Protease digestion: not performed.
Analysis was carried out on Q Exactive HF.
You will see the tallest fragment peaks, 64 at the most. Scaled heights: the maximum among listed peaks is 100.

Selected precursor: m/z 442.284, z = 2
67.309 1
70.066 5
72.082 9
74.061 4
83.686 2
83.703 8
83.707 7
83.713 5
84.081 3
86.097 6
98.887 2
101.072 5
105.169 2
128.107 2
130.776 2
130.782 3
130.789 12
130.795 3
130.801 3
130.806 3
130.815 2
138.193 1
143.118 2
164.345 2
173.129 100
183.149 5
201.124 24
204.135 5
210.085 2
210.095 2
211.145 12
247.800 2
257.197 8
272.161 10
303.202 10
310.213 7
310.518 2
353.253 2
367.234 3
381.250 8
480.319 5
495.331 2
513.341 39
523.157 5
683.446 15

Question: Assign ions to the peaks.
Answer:
70.066	P immonium
72.082	V immonium
74.061	a1
84.081	K-NH3 immonium
86.097	L/I immonium
173.129	a2
183.149	int(PL-CO)
201.124	b2
204.135	y2
211.145	int(PL)
272.161	b3
303.202	y3
310.213	int(VPL)
367.234	int(VAVP)
381.250	int(AVPL)
513.341	y5
683.446	y7

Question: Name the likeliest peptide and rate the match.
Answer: TVAVPLVGK
ID confidence: 99%
Lower-ranked matches: none found

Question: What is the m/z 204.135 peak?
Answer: The annotation at m/z 204.135 is y2, which stands for the last 2 residues (GK), charge 1+.

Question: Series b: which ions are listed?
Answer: b2 and b3.

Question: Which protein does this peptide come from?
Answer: Derlin-1 (DERL1, Q9BUN8), residues 22 to 30.